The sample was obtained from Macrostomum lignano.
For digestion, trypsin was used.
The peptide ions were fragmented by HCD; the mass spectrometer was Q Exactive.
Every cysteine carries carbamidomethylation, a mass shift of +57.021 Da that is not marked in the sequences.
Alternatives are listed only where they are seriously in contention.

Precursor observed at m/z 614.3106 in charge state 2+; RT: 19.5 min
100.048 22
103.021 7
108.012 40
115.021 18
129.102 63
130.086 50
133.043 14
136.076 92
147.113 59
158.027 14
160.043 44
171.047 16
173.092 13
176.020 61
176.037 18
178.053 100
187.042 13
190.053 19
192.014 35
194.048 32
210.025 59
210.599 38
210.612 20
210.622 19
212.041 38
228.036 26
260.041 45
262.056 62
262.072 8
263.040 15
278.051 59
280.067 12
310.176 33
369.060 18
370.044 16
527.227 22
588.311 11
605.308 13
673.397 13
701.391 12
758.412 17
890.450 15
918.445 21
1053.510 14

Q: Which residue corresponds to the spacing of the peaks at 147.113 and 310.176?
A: The gap amounts to 163.063; the matching residue is tyrosine (Y) at residue mass 163.063.

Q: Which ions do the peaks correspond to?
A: y1 +K (147.113) | y2 +Y (310.176) | y4 +GC (527.227) | b2 +AT (173.092) | b6 (588.311) | b7 +I (701.391) | b8 +G (758.412) | b9 +C (918.445) | y1-H2O (129.102) | y1-NH3 (130.086) | a7 (673.397) | a9 (890.450) | parent-H2O++ (605.308) | imm C(cam) (133.043) | imm Y (136.076)

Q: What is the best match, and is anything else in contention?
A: ATSRTAIGCYK
Reliability: 0.99
Competing matches: none

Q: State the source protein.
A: WSC domain-containing protein (BOX15_Mlig032065g1, A0A267G580), residues 1098 to 1108 (not unique: other genes encoding it, 5).